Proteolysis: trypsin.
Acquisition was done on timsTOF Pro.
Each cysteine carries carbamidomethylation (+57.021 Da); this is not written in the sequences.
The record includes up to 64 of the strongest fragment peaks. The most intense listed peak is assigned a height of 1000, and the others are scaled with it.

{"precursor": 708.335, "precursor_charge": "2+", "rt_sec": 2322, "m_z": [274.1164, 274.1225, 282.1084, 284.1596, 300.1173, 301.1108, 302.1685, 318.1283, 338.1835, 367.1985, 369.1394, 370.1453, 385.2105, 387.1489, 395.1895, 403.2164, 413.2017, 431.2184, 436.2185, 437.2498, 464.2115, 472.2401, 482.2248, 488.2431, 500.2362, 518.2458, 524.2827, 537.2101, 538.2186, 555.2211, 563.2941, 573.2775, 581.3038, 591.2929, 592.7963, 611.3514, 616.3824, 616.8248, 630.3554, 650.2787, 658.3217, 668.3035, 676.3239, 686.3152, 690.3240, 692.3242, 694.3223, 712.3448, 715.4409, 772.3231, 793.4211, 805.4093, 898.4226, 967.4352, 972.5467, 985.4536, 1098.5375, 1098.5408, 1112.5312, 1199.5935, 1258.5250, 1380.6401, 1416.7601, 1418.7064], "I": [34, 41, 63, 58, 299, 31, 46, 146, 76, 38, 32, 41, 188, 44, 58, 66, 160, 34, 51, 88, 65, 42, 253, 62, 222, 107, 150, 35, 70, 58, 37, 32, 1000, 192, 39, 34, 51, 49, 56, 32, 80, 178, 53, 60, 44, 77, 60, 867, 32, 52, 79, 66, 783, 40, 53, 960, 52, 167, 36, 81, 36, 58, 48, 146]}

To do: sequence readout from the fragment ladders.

Precursor at m/z 708.335 and 2+, hence neutral mass 1414.655 Da.

y fragments, read from the C-terminus, starting with one water and one proton (19.018):
y2 338.1835: +319.1657 = a mass that would fit R + Y
y3 437.2498: +99.0663 = V
y4 524.2827: +87.0329 = S
y5 581.3038: +57.0211 = G
y6 712.3448: +131.0410 = M
y7 898.4226: +186.0778 = W
y8 985.4536: +87.0310 = S
y9 1098.5408: +113.0872 = L/I
y10 1199.5935: +101.0527 = T
MH+ - last y ion: 216.07 = a mass that would fit D + T, or E + S

The b series goes from the N-terminus, and its starting value is a proton (1.007):
b? 318.1283: +317.1210 = a mass that would fit M + W
b? 431.2184: +113.0901 = L/I
b? 518.2458: +87.0274 = S

Combined: {216.07}TLSWMGSV{319.1657}. These steps give only the mass of each gap. Any L could be I.

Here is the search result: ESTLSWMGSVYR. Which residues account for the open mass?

216.07 Da is ES, whose residues add up to 216.075.
319.1657 Da is YR, whose residues add up to 319.164.
Its calculated mass is 1414.655 Da, and the precursor gives 1414.655.

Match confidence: confident
Fragment matches: y5 581.3038; y8 985.4536; y6 712.3448; y7 898.4226; b3-H2O 300.1173; b5-H2O 500.2362; y10-H2O^2 591.2929; y9 1098.5408; b4-H2O 413.2017; y4 524.2827; b3 318.1283; b5 518.2458; y3 437.2498; y10 1199.5935; y2 338.1835; a4 403.2164; b6-H2O 686.3152; internal STL-H2O 284.1596; internal STL 302.1685; y8-H2O 967.4352; y5-H2O 563.2941; internal SW 274.1164; b4 431.2184